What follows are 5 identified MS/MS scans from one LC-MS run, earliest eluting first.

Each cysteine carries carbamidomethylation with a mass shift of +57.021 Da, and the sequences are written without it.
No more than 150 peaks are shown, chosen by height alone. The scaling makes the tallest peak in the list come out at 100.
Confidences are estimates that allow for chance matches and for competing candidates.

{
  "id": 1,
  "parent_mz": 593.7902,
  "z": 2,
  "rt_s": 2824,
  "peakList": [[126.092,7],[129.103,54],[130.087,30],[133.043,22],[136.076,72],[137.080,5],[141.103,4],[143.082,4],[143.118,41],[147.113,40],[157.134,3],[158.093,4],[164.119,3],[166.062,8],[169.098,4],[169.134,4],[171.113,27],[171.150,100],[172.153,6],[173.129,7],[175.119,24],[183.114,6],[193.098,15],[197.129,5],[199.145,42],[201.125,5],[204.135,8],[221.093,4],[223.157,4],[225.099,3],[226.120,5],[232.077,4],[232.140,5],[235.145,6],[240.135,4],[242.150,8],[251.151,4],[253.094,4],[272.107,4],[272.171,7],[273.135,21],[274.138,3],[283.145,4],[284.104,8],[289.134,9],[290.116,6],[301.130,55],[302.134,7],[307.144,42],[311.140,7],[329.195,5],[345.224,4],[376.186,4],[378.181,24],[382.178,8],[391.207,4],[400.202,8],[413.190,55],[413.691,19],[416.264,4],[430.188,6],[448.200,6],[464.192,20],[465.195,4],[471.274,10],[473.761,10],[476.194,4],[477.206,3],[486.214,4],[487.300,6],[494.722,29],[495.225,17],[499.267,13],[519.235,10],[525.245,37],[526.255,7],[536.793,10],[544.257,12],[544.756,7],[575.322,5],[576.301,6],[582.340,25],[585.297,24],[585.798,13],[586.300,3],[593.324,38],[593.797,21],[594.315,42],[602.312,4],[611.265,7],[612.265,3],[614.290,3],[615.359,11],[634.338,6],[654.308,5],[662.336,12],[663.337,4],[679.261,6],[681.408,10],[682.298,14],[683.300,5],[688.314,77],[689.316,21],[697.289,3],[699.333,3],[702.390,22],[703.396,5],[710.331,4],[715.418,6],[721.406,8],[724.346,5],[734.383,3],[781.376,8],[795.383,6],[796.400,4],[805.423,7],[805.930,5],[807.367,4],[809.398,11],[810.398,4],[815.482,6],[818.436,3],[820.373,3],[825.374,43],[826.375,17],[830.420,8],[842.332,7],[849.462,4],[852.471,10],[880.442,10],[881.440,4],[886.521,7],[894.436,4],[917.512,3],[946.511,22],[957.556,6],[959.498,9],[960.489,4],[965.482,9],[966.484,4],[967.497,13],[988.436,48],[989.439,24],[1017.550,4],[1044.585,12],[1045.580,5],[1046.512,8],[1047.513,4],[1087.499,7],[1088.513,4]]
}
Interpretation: VVYHYFACK
Match confidence: confident, 99%
Intensity explained: 58%
Peak identities: 147.11 y1 +K, 307.14 y2 +C, 378.18 y3 +A, 525.25 y4 +F, 688.31 y5 +Y, 825.37 y6 +H, 413.19 y6^2, 988.44 y7 +Y, 494.72 y7^2, 1087.50 y8 +V, 544.26 y8^2, 199.15 b2 +VV, 499.27 b4 +YH, 662.34 b5 +Y, 809.40 b6 +F, 880.44 b7 +A, 129.10 y1-H2O, 130.09 y1-NH3, 289.13 y2-H2O, 290.12 y2-NH3, 486.21 y7-NH3^2, 171.15 a2, 471.27 a4, 634.34 a5, 232.08 int. AC, 273.14 int. YH-CO, 283.15 int. YF-CO, 301.13 int. YH, 311.14 int. YF, 382.18 int. YFA, 400.20 int. VYH, 448.20 int. HYF, 464.19 int. YHY, 519.24 int. HYFA, 611.27 int. YHYF, 133.04 imm C(cam), 136.08 imm Y, 137.08 imm Y 13C, 172.15 a2 13C, 274.14 int. YH-CO 13C, 302.13 int. YH 13C, 413.69 y6^2 13C, 465.20 int. YHY 13C, 495.23 y7^2 13C, 544.76 y8^2 13C, 612.27 int. YHYF 13C, 663.34 b5 13C, 689.32 y5 13C, 810.40 b6 13C, 826.38 y6 13C, 881.44 b7 13C, 989.44 y7 13C
Further peaks fit a co-eluting peptide: GYDGNVGPVGPR, charge 2, m/z 594.29; its peaks: 175.12 y1, 221.09 b2, 272.17 y2, 329.20 y3, 582.34 y6, 681.41 y7, 852.47 y9, 967.50 y10

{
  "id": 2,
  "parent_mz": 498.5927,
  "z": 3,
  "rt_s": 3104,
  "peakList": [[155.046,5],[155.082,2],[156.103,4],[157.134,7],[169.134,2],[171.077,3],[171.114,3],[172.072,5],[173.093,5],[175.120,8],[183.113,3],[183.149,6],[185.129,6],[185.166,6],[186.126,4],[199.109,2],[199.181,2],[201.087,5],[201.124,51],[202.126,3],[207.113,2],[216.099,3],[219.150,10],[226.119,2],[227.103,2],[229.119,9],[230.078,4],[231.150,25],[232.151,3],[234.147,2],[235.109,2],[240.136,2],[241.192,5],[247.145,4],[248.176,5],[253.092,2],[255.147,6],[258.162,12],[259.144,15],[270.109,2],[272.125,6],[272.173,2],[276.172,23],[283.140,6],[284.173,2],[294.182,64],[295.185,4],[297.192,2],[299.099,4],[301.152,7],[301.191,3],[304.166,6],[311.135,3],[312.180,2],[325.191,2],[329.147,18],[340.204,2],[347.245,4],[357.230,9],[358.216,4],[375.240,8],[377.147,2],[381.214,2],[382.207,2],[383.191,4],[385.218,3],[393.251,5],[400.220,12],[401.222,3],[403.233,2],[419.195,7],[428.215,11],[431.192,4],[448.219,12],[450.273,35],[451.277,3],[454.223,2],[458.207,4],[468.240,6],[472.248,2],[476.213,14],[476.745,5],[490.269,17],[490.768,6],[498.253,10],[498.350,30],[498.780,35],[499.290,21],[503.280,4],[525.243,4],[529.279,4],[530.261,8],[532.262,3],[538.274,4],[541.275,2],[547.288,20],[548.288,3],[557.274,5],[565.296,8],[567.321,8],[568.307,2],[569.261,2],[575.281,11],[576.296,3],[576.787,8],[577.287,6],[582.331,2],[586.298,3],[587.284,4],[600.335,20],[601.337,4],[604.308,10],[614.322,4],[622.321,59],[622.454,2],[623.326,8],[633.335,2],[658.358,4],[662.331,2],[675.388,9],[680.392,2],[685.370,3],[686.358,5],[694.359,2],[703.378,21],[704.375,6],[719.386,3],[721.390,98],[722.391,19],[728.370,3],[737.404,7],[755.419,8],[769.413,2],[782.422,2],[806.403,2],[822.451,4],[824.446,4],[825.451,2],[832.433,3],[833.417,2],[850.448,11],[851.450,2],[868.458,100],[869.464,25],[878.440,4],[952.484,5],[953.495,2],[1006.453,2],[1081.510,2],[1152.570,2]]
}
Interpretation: DIIAESQHPGGLEK
Match confidence: probable, 90%
Intensity explained: 11%
Peak identities: 503.28 y5, 600.34 y6 +P, 737.40 y7 +H, 952.48 y9 +SQ, 476.75 y9^2, 541.28 y10^2 +E, 1152.57 y11 +A, 576.79 y11^2, 633.34 y12^2 +I, 229.12 b2 +DI, 582.33 y6-H2O, 719.39 y7-H2O, 468.24 y9-NH3^2, 532.26 y10-H2O^2, 201.12 a2, 202.13 a2 13C, 577.29 y11^2 13C, 601.34 y6 13C, 953.50 y9 13C
Further peaks fit a co-eluting peptide: KFVGDGVFK, charge 2, m/z 498.78; its peaks: 276.17 b2, 294.18 y2, 375.24 b3, 393.25 y3, 450.27 y4, 547.29 b5, 565.30 y5, 604.31 b6, 622.32 y6, 703.38 b7, 721.39 y7, 850.45 b8, 868.46 y8

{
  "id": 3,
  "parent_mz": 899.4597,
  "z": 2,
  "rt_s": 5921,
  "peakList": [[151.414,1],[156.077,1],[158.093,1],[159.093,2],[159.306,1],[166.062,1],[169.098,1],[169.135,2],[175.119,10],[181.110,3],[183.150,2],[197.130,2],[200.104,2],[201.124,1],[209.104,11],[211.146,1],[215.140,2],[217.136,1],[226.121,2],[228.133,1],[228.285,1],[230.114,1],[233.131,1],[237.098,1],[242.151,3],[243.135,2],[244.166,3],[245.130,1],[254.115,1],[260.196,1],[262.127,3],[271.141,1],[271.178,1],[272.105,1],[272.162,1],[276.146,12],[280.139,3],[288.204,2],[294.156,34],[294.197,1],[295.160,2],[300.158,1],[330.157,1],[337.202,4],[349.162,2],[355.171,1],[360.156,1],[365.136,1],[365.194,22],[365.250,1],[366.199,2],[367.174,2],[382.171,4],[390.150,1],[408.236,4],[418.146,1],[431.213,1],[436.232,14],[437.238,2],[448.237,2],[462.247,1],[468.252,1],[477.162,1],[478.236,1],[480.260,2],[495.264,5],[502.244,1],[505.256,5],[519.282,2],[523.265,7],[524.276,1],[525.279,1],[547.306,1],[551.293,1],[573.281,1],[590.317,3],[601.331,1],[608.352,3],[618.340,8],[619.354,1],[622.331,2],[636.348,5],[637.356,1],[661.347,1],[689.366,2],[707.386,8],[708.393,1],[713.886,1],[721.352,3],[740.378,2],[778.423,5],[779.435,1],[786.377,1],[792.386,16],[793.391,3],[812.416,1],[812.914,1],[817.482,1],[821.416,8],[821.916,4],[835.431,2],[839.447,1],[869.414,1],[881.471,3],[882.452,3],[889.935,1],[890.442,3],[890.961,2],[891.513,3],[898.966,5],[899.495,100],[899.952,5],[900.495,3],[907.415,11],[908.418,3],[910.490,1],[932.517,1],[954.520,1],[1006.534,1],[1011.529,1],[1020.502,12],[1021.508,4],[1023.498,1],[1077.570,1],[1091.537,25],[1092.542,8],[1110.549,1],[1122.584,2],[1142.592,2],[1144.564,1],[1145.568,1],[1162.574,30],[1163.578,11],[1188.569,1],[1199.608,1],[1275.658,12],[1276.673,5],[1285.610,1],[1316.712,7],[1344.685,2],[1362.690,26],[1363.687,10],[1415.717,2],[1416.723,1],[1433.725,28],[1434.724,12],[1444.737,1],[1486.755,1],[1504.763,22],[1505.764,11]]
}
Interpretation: GVHAASLAALDAMAACLR
Match confidence: confident, 99%
Intensity explained: 65%
Peak identities: 175.12 y1 +R, 288.20 y2 +L, 448.24 y3 +C, 721.35 y6 +MAA, 792.39 y7 +A, 907.42 y8 +D, 1020.50 y9 +L, 1091.54 y10 +A, 1162.57 y11 +A, 1275.66 y12 +L, 1362.69 y13 +S, 1433.73 y14 +A, 1504.76 y15 +A, 821.42 y16^2 +H, 294.16 b3 +GVH, 365.19 b4 +A, 436.23 b5 +A, 523.27 b6 +S, 636.35 b7 +L, 707.39 b8 +A, 778.42 b9 +A, 891.51 b10 +L, 1006.53 b11 +D, 1077.57 b12 +A, 158.09 y1-NH3, 271.18 y2-NH3, 431.21 y3-NH3, 502.24 y4-NH3, 573.28 y5-NH3, 1144.56 y11-H2O, 1344.69 y13-H2O, 1415.72 y14-H2O, 1486.76 y15-H2O, 276.15 b3-H2O, 505.26 b6-H2O, 618.34 b7-H2O, 337.20 a4, 408.24 a5, 608.35 a7, 181.11 int. HA-CO, 201.12 int. SL, 209.10 int. HA, 230.11 int. AAS, 272.16 int. ASL, 280.14 int. HAA, 300.16 int. ALD, 367.17 int. HAAS, 295.16 b3 13C, 366.20 b4 13C, 437.24 b5 13C, 637.36 b7 13C, 708.39 b8 13C, 793.39 y7 13C, 821.92 y16^2 13C, 908.42 y8 13C, 1021.51 y9 13C, 1092.54 y10 13C, 1145.57 y11-H2O 13C, 1163.58 y11 13C, 1363.69 y13 13C, 1416.72 y14-H2O 13C, 1434.72 y14 13C, 1505.76 y15 13C

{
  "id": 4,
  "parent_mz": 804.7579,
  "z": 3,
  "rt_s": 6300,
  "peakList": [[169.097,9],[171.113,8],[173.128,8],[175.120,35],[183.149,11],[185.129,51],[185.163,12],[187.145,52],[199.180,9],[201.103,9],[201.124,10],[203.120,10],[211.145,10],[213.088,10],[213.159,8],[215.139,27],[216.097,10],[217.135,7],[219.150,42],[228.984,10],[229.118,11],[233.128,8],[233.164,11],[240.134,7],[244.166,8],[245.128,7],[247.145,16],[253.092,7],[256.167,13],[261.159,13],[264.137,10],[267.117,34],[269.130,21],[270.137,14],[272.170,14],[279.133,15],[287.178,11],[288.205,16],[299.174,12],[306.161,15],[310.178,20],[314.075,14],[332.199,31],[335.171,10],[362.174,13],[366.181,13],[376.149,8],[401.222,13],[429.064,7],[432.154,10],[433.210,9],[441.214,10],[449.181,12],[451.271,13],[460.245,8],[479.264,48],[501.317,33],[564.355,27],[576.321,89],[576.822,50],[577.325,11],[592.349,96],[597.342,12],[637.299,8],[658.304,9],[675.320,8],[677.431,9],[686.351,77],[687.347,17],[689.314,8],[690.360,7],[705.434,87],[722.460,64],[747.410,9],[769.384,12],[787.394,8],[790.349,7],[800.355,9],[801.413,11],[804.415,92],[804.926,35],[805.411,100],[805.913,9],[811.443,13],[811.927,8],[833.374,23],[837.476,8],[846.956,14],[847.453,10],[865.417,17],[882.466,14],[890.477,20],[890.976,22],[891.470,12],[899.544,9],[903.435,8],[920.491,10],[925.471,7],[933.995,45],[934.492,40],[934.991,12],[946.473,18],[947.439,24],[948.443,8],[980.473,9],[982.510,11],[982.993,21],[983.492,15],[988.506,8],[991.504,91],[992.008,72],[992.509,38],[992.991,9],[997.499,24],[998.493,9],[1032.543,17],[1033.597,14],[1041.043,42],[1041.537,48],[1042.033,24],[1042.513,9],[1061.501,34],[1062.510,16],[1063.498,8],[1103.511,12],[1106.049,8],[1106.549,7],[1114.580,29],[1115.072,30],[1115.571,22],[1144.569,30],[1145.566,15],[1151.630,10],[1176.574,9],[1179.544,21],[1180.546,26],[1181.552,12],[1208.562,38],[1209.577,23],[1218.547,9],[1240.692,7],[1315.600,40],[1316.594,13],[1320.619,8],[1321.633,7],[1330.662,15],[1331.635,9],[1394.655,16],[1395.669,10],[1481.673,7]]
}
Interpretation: ALFVDSSAELIDHRLEDIVNR
Match confidence: confident, 99%
Intensity explained: 34%
Peak identities: 175.12 y1 +R, 501.32 y4 +IVN, 1151.63 y9, 576.32 y9^2, 811.44 y13^2, 846.96 y14^2 +A, 890.48 y15^2 +S, 934.00 y16^2 +S, 991.50 y17^2 +D, 1041.04 y18^2 +V, 1114.58 y19^2 +F, 185.13 b2 +AL, 332.20 b3 +F, 925.47 y16-NH3^2, 982.51 y17-H2O^2, 982.99 y17-NH3^2, 769.38 b14-NH3^2, 362.17 int. FVD, 366.18 int. IDH, 479.26 int. LIDH, 576.82 y9^2 13C, 577.33 y9^2 13C2, 847.45 y14^2 13C, 890.98 y15^2 13C, 891.47 y15^2 13C2, 934.49 y16^2 13C, 934.99 y16^2 13C2, 983.49 y17-NH3^2 13C, 992.01 y17^2 13C, 992.51 y17^2 13C2, 1041.54 y18^2 13C, 1042.03 y18^2 13C2, 1115.07 y19^2 13C, 1115.57 y19^2 13C2

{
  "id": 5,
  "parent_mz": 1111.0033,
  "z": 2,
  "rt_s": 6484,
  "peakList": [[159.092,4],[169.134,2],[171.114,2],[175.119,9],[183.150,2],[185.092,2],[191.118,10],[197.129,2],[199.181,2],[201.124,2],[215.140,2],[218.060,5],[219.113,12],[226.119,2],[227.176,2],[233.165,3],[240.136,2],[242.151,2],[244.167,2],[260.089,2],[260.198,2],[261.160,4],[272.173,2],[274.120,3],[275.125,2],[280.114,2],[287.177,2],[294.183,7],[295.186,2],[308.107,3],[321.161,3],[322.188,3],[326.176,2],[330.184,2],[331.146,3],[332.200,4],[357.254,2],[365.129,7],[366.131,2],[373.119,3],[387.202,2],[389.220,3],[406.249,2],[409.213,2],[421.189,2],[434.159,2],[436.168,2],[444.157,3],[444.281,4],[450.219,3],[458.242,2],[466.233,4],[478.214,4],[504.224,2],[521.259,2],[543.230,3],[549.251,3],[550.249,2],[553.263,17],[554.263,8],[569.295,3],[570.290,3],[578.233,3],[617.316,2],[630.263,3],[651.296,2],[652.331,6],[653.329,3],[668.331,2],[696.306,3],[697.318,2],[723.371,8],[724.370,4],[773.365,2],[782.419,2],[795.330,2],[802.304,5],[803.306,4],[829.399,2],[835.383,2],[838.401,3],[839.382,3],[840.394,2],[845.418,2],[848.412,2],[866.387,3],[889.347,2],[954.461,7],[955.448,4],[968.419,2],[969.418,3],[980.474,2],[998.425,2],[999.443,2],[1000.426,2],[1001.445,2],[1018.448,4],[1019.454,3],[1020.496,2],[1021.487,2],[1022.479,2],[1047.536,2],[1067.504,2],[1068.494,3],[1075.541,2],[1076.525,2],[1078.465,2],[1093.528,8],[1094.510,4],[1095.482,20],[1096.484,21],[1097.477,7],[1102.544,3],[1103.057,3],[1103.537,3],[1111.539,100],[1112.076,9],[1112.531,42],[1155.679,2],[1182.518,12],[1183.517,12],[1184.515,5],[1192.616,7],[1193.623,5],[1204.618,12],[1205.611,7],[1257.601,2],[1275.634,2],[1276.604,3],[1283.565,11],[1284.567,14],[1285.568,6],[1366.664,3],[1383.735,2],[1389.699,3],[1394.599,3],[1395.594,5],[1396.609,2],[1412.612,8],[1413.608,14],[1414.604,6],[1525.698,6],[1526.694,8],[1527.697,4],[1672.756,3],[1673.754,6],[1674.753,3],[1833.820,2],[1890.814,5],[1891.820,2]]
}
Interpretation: AFIGCFLETSPCDAVSGDFK
Match confidence: confident, 99%
Intensity explained: 37%
Peak identities: 294.18 y2 +FK, 409.21 y3 +D, 466.23 y4 +G, 553.26 y5 +S, 652.33 y6 +V, 723.37 y7 +A, 838.40 y8 +D, 998.43 y9 +C, 1095.48 y10 +P, 1182.52 y11 +S, 1283.57 y12 +T, 1412.61 y13 +E, 1525.70 y14 +L, 1672.76 y15 +F, 219.11 b2 +AF, 332.20 b3 +I, 389.22 b4 +G, 549.25 b5 +C, 1078.47 y10-NH3, 1394.60 y13-H2O, 1395.59 y13-NH3, 1021.49 b9-H2O, 191.12 a2, 521.26 a5, 260.09 int. SGD, 331.15 int. IGC, 365.13 int. GCF, 373.12 int. PCD, 421.19 int. CFL, 444.16 int. PCDA, 478.21 int. FIGC, 543.23 int. PCDAV, 295.19 y2 13C, 366.13 int. GCF 13C, 554.26 y5 13C, 653.33 y6 13C, 724.37 y7 13C, 1096.48 y10 13C, 1183.52 y11 13C, 1184.52 y11 13C2, 1284.57 y12 13C, 1285.57 y12 13C2, 1526.69 y14 13C, 1527.70 y14 13C2

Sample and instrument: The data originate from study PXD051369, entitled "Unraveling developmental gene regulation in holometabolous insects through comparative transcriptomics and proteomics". The analysed material came from Bombyx mori. Experimental condition: material: whole animal; time: pupa, day 3 post-pupation; stage: pupa. Peptides were produced with trypsin as the protease. For these measurements the instrument was Orbitrap Exploris 480 and fragmentation was done by HCD.